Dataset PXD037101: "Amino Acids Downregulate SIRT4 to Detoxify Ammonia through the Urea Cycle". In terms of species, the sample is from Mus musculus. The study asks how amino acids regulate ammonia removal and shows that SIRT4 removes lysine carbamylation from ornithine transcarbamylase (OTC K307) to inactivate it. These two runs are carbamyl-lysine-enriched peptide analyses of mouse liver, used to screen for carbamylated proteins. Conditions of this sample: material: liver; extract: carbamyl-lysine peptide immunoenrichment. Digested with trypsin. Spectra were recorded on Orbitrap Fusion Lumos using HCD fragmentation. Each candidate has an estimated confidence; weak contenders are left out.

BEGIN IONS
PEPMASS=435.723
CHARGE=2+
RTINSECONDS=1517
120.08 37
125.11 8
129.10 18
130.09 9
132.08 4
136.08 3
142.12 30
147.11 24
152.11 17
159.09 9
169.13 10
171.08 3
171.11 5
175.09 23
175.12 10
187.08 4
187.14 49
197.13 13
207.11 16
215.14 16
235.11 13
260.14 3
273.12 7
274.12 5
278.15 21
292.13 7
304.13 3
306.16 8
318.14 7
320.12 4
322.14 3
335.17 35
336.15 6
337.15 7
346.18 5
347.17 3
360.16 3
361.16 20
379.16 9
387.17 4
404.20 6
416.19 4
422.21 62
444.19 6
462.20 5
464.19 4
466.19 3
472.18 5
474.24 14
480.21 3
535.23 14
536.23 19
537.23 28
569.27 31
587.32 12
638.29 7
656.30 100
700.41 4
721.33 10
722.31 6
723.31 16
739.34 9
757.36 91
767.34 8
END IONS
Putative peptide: LTSFSGMK, very high, 99%
Modified residues: none
Formula: C38H63N9O12S
Calculated mass: 869.4317 Da
Backbone bonds with an ion: 6 of 7
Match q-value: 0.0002
Taxon: Mus musculus
Measured neutral mass: 869.431 Da
Residues the ladder does not order: L1-T2
Identified fragments: 120.08 [imm F]; 129.10 [y1-H2O]; 130.09 [y1-NH3]; 147.11 [y1]; 187.14 [a2]; 197.13 [b2-H2O]; 207.11 [internal SF-CO]; 215.14 [b2]; 235.11 [internal SF]; 260.14 [y2-H2O]; 274.12 [internal FSG-H2O]; 278.15 [y2]; 292.13 [internal FSG]; 304.13 [internal SFS-H2O]; 322.14 [internal SFS]; 335.17 [y3]; 336.15 [internal TSF]; 379.16 [internal SFSG]; 404.20 [y4-H2O]; 422.21 [y4]; 569.27 [y5]; 638.29 [y6-H2O]; 656.30 [y6]; 739.34 [y7-H2O]